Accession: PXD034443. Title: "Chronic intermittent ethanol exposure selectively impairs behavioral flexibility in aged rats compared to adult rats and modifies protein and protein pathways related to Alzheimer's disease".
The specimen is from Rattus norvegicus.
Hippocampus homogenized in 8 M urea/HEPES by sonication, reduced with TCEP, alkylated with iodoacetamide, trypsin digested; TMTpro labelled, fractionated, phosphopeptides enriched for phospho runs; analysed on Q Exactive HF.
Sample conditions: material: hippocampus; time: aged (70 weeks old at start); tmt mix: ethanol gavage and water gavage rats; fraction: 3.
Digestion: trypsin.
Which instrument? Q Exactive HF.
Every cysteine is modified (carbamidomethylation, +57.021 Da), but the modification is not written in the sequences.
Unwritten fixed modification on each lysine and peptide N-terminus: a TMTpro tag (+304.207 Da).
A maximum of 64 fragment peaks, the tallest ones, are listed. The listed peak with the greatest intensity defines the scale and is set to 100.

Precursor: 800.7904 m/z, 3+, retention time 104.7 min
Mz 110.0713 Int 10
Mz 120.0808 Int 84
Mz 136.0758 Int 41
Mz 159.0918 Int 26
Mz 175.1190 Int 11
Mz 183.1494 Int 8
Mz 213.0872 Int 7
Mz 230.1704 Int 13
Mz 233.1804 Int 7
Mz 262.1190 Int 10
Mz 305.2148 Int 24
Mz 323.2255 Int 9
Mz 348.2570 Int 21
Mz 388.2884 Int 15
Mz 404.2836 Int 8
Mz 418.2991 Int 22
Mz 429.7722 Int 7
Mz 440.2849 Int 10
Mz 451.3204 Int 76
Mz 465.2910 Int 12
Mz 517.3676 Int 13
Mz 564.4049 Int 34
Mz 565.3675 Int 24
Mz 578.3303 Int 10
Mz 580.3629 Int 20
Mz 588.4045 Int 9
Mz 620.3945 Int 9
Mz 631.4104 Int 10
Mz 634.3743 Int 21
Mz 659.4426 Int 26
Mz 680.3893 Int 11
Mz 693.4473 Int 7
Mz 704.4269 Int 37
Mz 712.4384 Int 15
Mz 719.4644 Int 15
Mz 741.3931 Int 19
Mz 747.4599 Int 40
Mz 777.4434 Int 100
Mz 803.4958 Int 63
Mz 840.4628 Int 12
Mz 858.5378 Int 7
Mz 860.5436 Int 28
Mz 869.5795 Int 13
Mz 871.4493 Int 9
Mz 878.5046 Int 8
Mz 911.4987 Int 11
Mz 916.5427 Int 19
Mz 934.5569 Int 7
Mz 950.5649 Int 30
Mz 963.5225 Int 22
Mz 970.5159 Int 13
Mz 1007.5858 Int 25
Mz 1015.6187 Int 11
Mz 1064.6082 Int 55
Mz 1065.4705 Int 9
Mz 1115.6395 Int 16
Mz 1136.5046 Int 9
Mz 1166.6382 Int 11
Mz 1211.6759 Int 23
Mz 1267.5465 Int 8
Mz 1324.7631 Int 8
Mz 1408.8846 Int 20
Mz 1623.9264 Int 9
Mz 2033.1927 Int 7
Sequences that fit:
  GLTQVFGGFLLWPDNK (confidence 98%)
Precursor mass error: -0.2 ppm; Cleavages seen: 12 of 15; From protein: Dihydroxyacetone phosphate acyltransferase (Gnpat, Q9ES71); Residues: 413-428; Taxon: Rattus norvegicus; Stretches of unproven order: G1-Q4
Assignments: 777.4434 is y4, 120.0808 is immonium F, 451.3204 is y1, 803.4958 is b5, 1064.6082 is b8, 704.4269 is b4, 950.5649 is b6, 159.0918 is immonium W, 1007.5858 is b7, 565.3675 is y2, 305.2148 is intact tag, 1211.6759 is b9, 963.5225 is y5, 840.4628 is y12-NH3 2+, 680.3893 is y3, 262.1190 is FGG internal, 1623.9264 is b12, 1324.7631 is b10, 213.0872 is PD internal